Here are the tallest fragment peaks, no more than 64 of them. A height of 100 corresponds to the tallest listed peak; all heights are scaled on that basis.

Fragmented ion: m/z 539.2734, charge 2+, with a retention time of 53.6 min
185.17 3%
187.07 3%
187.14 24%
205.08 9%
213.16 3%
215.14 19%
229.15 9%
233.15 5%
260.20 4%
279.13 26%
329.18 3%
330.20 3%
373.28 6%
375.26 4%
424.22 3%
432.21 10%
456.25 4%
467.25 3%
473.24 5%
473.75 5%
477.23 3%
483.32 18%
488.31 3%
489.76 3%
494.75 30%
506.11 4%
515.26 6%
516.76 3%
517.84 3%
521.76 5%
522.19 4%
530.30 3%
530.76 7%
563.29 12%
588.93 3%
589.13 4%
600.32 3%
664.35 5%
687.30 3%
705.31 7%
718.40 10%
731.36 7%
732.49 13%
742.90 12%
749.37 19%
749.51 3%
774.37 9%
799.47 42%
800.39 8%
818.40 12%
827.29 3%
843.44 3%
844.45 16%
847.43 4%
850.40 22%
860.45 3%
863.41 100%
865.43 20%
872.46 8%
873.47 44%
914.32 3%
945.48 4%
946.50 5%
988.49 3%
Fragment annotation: y2+ = 205.08, y5+ = 563.29, y6+ = 749.37, y7+ = 863.41, y7++ = 432.21, b2+ = 215.14, b3+ = 329.18, b4+ = 515.26, b7+ = 873.47, b8+ = 988.49, b8++ = 494.75, y2-H2O+ = 187.07, y6-H2O+ = 731.36, a2+ = 187.14, p-NH3++ = 530.76
Hits:
1) TLNWKMVDA - 0.99
Mods: none
Formula: C48H76N12O14S
Monoisotopic mass: 1076.5325 Da
Precursor mass error: -0.2 ppm
Cleavages seen: 5 of 8
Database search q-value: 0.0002
Protein: Thymidylate kinase (DTYMK, P23919)
Species: Homo sapiens
Measured neutral mass: 1076.532 Da
Residues whose order the peaks leave open: T1-L2, K5-V7

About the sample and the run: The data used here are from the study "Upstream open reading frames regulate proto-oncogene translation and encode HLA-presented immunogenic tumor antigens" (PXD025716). Taxon: Homo sapiens. Sample details: material: CD34-enriched hematopoietic progenitor cells from mobilized blood; clinical group: benign (no hematological malignancy); extract: HLA class I peptides (W6/32 immunoaffinity); method: nano-LC-MS/MS, Orbitrap Fusion Lumos, CID, positive. Enzyme field: none; sample not digested. MS2 fragmentation method: CID.